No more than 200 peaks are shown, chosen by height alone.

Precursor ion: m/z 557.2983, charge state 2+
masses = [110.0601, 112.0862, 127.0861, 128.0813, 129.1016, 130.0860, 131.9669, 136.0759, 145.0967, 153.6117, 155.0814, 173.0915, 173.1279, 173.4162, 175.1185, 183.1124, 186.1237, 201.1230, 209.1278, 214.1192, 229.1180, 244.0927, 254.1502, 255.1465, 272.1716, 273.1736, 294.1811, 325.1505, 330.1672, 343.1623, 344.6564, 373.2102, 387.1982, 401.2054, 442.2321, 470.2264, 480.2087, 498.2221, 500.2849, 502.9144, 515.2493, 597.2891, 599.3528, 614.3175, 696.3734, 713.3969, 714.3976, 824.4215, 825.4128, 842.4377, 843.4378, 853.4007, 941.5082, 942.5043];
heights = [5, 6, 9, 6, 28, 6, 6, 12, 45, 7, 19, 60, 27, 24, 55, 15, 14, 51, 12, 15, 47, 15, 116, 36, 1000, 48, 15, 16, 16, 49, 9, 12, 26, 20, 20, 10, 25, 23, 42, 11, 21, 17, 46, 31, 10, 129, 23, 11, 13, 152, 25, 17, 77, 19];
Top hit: ATVENVLDPR
Conf.: 0.99
Alternative assignments: n/a
PTMs: none | Elemental formula: C47H80N14O17 | Monoisotopic mass: 1112.5826 Da | Matched intensity: 92% | Bonds covered: 7 of 9 | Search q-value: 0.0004 | Species: Saccharomyces cerevisiae
Peak assignments: 112.0862 imm R-NH3, 145.0967 a2, 155.0814 b2-H2O, 173.0915 b2, 173.1279 internal TV-CO, 175.1185 y1, 183.1124 internal TV-H2O, 186.1237 internal NV-CO, 201.1230 internal TV, 214.1192 internal NV, 229.1180 internal VE, 244.0927 internal EN, 254.1502 b3-H2O, 255.1465 y2-NH3, 272.1716 y2, 273.1736 y2 M+1, 325.1505 internal VEN-H2O, 330.1672 internal TVE, 343.1623 internal VEN, 373.2102 a4, 387.1982 y3, 401.2054 b4, 442.2321 internal VENV, 498.2221 b5-NH3, 500.2849 y4, 515.2493 b5, 597.2891 b6-NH3, 599.3528 y5, 614.3175 b6, 696.3734 y6-NH3, 713.3969 y6, 714.3976 y6 M+1, 824.4215 b8-H2O, 825.4128 b8-NH3, 842.4377 b8, 843.4378 b8 M+1, 941.5082 y8, 942.5043 y8 M+1

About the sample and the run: The biological material was derived from Saccharomyces cerevisiae. Recorded for this sample: strain: BY4741; material: cell lysate; genotype: Asc1-3xFLAG tagged; treatment: heat shock 42°C; time: 1 h; medium: YPD; extract: anti-FLAG immunoprecipitation. The peptides come from proteins digested with trypsin. Which instrument? Orbitrap Fusion.